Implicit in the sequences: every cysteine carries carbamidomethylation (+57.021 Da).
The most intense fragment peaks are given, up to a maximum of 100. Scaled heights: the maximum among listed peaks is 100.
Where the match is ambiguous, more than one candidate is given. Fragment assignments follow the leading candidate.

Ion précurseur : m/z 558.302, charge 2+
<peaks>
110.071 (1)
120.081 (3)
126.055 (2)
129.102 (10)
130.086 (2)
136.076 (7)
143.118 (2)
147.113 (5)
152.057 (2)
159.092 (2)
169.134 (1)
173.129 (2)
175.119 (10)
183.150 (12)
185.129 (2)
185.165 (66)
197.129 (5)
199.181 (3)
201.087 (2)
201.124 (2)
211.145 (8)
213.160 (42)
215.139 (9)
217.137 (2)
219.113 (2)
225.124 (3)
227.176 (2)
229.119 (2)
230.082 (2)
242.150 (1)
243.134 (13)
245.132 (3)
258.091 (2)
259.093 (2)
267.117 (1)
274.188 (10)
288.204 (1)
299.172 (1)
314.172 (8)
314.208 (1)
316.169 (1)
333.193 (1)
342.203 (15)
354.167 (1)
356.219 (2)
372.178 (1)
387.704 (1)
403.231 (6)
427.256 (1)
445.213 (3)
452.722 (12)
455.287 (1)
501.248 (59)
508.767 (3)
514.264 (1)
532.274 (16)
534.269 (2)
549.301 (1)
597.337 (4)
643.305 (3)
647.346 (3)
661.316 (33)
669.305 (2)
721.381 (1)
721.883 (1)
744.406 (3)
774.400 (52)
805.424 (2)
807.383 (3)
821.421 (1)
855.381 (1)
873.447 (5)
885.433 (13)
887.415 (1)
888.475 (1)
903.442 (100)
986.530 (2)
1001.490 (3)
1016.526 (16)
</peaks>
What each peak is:
175.119	y1 +R
274.188	y2 +V
403.231	y3 +E
532.274	y4 +E
661.316	y5 +E
774.400	y6 +L
387.704	y6 2+
903.442	y7 +E
1016.526	y8 +L
508.767	y8 2+
213.160	b2 +VL
342.203	b3 +E
455.287	b4 +L
514.264	y4-H2O
643.305	y5-H2O
885.433	y7-H2O
185.165	a2
314.208	a3
549.301	precursor-H2O 2+
201.124	int. EV-CO
215.139	int. LE-CO
225.124	int. LE-H2O
229.119	int. EV
243.134	int. LE
259.093	int. EE
354.167	int. ELE-H2O
356.219	int. LEL
372.178	int. ELE
Leading candidate: VLELEEEVR, probability 99%
PTMs: none; Elemental formula: C48H82N12O18; Calculated monoisotopic mass: 1114.5870 Da; Backbone bonds with an ion: 8 of 8; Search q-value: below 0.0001; Stretches of unproven order: none

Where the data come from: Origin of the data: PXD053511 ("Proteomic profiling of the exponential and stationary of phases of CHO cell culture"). The analysed material came from Cricetulus griseus. Conditions of this sample: strain: CHO-K1GS (non-antibody producing); material: cell pellet; medium: CD FortiCHO with 4 mM L-glutamine; treatment: cycloheximide before harvest; dose: 100 µg/ml for 5 min; time: 96 h (exponential phase). Proteolysis was carried out with trypsin. Instrument and fragmentation method: Orbitrap Eclipse, HCD.